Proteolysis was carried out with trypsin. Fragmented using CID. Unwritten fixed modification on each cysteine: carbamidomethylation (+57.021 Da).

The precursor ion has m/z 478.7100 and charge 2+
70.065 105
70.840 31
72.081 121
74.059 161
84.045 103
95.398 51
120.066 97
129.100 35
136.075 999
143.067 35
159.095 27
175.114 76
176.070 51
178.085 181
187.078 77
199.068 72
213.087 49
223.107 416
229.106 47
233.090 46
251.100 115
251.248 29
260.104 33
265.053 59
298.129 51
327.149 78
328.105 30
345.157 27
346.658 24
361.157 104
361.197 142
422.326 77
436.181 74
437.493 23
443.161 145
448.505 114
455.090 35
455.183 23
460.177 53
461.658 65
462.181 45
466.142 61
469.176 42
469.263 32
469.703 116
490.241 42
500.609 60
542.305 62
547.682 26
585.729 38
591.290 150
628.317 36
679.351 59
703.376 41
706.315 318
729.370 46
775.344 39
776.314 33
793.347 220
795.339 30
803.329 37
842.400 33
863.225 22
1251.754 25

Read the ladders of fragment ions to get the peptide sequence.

With m/z 478.7100 and charge 2+, the precursor has a neutral mass of 955.405 Da.

From the C-terminus, the y series, with water plus one proton (19.018) as its origin:
y2 361.197: +342.179 = a mass that would fit R + W
y3 490.241: +129.044 = E
y4 591.290: +101.049 = T
y5 706.315: +115.025 = D
y6 793.347: +87.032 = S
From the end of the y ladder to the whole peptide (MH+): 163.07 = Y

Sequence with mass gaps: YSDTE[gap 342.179].

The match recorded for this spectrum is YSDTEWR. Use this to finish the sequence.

WR weighs 342.180, for the gap of 342.179.
Whole peptide: calculated 955.404 Da, measured 955.405.

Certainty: 99%
Fragment annotation:
immonium Y	136.08
a2	223.11
y5	706.32
y6	793.35
immonium T	74.06
y4	591.29
y2	361.20
prec-H2O++	469.70
b2	251.10
immonium E-H2O	84.05
b2-H2O	233.09
y3	490.24
y6-H2O	775.34
y6-NH3	776.31
immonium W	159.10